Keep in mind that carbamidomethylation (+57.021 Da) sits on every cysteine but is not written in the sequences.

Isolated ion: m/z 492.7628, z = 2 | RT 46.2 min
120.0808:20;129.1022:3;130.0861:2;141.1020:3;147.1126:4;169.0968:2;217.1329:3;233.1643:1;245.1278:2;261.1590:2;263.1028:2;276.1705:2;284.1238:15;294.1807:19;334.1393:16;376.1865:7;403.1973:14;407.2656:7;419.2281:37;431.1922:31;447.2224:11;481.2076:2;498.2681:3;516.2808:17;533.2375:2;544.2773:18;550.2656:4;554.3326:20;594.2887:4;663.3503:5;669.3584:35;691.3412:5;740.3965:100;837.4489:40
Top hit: FPADFLFK, high
Monoisotopic mass: 983.5117 Da | Precursor error: -0.6 ppm | Intensity explained: 93% | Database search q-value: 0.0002 | Source protein: Enoyl reductase (ER) domain-containing protein (PPAR00522_LOCUS15430, A0A7S0VAU5) | Location: 210-217 | Residues the ladder does not order: none
Assignments:
147.1126: y1 +K
294.1807: y2 +F
407.2656: y3 +L
554.3326: y4 +F
669.3584: y5 +D
740.3965: y6 +A
837.4489: y7 +P
419.2281: y7^2
245.1278: b2 +FP
431.1922: b4 +AD
691.3412: b6 +FL
129.1022: y1-H2O
130.0861: y1-NH3
276.1705: y2-H2O
217.1329: a2
403.1973: a4
663.3503: a6
141.1020: int(PA-CO)
169.0968: int(PA)
233.1643: int(FL-CO)
261.1590: int(FL)
263.1028: int(DF)
284.1238: int(PAD)
334.1393: int(ADF)
376.1865: int(DFL)
447.2224: int(ADFL)
544.2773: int(PADFL)
120.0808: immonium F

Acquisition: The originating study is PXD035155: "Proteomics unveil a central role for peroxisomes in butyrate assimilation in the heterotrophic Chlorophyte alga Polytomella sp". The origin of the sample is Polytomella sp. SAG 198.80. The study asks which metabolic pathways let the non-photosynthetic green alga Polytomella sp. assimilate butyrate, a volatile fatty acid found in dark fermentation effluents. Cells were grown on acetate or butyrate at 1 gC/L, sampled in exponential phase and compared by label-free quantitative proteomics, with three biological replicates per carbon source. The sample was digested using trypsin. Data acquired on Q Exactive HF.